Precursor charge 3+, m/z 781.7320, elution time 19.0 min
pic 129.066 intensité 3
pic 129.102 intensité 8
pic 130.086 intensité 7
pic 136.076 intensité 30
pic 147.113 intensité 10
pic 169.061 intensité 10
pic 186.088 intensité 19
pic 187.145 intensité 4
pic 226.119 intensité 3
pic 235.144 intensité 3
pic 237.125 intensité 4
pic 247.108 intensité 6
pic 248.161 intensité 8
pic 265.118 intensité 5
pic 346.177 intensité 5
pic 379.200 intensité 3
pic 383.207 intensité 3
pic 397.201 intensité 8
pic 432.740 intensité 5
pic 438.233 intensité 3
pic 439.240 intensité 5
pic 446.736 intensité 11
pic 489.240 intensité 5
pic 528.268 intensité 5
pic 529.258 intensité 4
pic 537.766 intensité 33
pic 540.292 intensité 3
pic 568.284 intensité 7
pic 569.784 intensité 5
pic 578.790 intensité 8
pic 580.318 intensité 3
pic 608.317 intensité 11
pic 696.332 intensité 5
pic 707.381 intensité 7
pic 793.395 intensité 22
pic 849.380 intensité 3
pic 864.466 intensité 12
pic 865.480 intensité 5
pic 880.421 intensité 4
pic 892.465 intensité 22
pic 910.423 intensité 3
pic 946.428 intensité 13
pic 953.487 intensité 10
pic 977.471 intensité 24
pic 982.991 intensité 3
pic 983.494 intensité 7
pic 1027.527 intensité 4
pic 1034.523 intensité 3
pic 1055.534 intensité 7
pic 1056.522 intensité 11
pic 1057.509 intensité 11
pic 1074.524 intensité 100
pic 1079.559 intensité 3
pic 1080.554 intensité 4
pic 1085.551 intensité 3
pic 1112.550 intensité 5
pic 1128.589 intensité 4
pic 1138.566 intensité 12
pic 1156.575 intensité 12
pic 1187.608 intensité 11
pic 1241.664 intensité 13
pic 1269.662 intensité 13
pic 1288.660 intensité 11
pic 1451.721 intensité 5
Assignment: GQPREPQVYTLPPSREEMTK
Estimated confidence: 99%
Formula: C101H163N29O33S | Calculated monoisotopic mass: 2342.1689 Da | Matched intensity: 85% | Bond coverage: 13 of 19 | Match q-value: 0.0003 | Order not shown by the fragments: G1-Q2, P3-R4, P6-Q7, S14-E17
Ion assignments: 129.102 = y1-18; 130.086 = y1-17; 136.076 = immonium Y; 147.113 = y1; 169.061 = b2-17; 186.088 = b2; 226.119 = internal-QP; 237.125 = internal-YT-28; 247.108 = internal-YT-18; 248.161 = y2; 265.118 = internal-YT; 379.200 = y3; 383.207 = internal-PRE; 397.201 = b7^2; 439.240 = b4; 446.736 = b8^2; 489.240 = y8^2; 528.268 = b9^2; 529.258 = y9-17^2; 537.766 = y9^2; 540.292 = a5; 568.284 = b5; 569.784 = b10-18^2; 578.790 = b10^2; 608.317 = internal-PREPQ; 696.332 = internal-PPSREE; 707.381 = internal-PREPQV; 793.395 = b7; 864.466 = a8; 880.421 = y7; 892.465 = b8; 977.471 = y8; 982.991 = b17^2; 983.494 = b17^2 isotope; 1027.527 = a9; 1055.534 = b9; 1056.522 = y9-18; 1074.524 = y9; 1079.559 = y18^2; 1138.566 = b10-18; 1156.575 = b10; 1187.608 = y10; 1241.664 = a11; 1269.662 = b11; 1288.660 = y11; 1451.721 = y12

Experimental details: The sample comes from Homo sapiens. Conditions of this sample: material: cord blood serum; clinical group: HLA-conferred type 1 diabetes risk; time: birth. The digest was prepared with trypsin. Instrument: Q Exactive HF; fragmentation: HCD.